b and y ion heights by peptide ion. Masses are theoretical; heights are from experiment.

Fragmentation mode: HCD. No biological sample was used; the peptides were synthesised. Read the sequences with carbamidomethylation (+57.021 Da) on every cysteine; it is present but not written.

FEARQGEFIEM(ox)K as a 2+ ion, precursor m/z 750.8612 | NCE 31
147.113 34 y1
277.118 16 b2
294.148 75 y2
409.693 6 b7++
423.191 22 y3
483.227 16 b8++
504.257 16 b4
536.275 9 y4
539.769 9 b9++
604.291 16 b10++
612.806 41 y10++
632.315 6 b5
677.808 3 b11++
683.343 9 y5
689.337 9 b6
818.379 47 b7
965.448 59 b8
1078.532 59 b9
1207.574 100 b10
1224.604 6 y10
1354.610 9 b11

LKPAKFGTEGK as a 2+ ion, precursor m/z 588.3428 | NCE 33
147.113 4 y1
204.134 7 y2
242.186 20 b2
383.708 2 y7++
419.227 2 y8++
434.225 1 y4
467.753 70 y9++
491.246 6 y5
531.801 9 y10++
638.314 14 y6
766.409 9 y7
837.446 7 y8
934.499 100 y9
972.551 2 b9

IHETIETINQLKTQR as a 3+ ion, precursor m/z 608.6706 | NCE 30
175.119 8 y1
251.150 62 b2
303.178 5 y2
362.187 3 b6++
380.193 22 b3
404.225 26 y3
444.257 14 y7++
481.241 5 b4
500.799 3 y8++
532.320 26 y4
551.322 14 y9++
590.304 5 b10++
594.325 6 b5
615.844 19 y10++
645.404 21 y5
672.386 15 y11++
722.910 37 y12++
773.463 14 y6
787.431 100 y13++
824.415 14 b7
855.960 6 y14++
887.506 28 y7
937.499 3 b8
1000.590 6 y8
1051.542 1 b9
1101.637 12 y9
1230.680 10 y10

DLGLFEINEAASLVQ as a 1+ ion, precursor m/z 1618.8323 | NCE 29
147.076 4 y1
229.118 5 b2
246.145 3 y2
286.140 23 b3
399.224 34 b4
546.292 26 b5
675.335 100 b6
788.419 72 b7
902.462 17 b8
1031.504 71 b9
1102.542 48 b10
1173.579 31 b11
1260.611 20 b12
1373.695 8 b13
1472.763 8 b14

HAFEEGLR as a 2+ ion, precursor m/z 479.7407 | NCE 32
175.119 17 y1
209.103 78 b2
345.224 17 y3
356.172 2 b3
474.267 16 y4
485.214 3 b4
603.310 17 y5
614.257 2 b5
671.278 4 b6
750.378 97 y6
784.362 2 b7
821.415 100 y7

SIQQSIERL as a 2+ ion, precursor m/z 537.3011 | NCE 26
132.102 2 y1
201.123 46 b2
288.203 17 y2
309.184 2 y5++
329.182 29 b3
417.246 38 y3
437.243 59 y7++
457.241 7 b4
471.754 8 b8++
493.785 5 y8++
530.330 24 y4
544.273 4 b5
617.362 80 y5
745.420 92 y6
873.479 100 y7